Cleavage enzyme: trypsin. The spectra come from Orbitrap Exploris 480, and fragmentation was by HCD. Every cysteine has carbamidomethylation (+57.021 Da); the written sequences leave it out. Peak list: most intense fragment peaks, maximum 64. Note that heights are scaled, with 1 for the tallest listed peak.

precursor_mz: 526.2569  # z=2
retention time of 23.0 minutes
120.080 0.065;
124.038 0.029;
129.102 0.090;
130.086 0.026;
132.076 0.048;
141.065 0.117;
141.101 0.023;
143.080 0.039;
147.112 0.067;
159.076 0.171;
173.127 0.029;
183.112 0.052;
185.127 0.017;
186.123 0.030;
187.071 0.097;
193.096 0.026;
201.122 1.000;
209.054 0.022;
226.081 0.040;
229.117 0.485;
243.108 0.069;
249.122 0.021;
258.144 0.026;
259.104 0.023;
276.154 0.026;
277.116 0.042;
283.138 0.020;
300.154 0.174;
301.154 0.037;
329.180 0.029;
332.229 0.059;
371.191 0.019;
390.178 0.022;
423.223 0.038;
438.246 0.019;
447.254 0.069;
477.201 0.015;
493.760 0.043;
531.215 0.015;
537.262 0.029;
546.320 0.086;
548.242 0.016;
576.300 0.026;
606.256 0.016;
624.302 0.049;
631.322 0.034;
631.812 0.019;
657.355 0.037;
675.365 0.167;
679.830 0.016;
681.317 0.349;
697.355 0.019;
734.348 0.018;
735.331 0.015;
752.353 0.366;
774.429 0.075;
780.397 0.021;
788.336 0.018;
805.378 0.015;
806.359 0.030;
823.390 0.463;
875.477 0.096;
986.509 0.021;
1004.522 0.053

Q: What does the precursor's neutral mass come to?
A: M = (m/z − 1.00728) × 2 = 1050.499 Da.

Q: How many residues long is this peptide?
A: 10 amino acid residues.

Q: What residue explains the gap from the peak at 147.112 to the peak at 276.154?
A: A residue mass of 129.043, that of glutamate (E), matches the observed gap of 129.042.

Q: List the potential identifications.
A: DLAAGSNFEK, probability 99%

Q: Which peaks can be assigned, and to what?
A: y1 (147.112), y2 (276.154), y3 (423.223), y4 (537.262), y6 (681.317), y7 (752.353), y8 (823.390), b2 (229.117), b3 (300.154), b4 (371.191), y1-H2O (129.102), y1-NH3 (130.086), y2-H2O (258.144), y7-H2O (734.348), y7-NH3 (735.331), y8-H2O (805.378), y8-NH3 (806.359), a2 (201.122), internal AA (143.080), internal LA (185.127), internal FE-CO (249.122), internal GSN (259.104), internal FE (277.116), imm(F) (120.080)

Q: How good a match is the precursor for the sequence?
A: The error is +1.0 ppm relative to the theoretical m/z of 526.2564.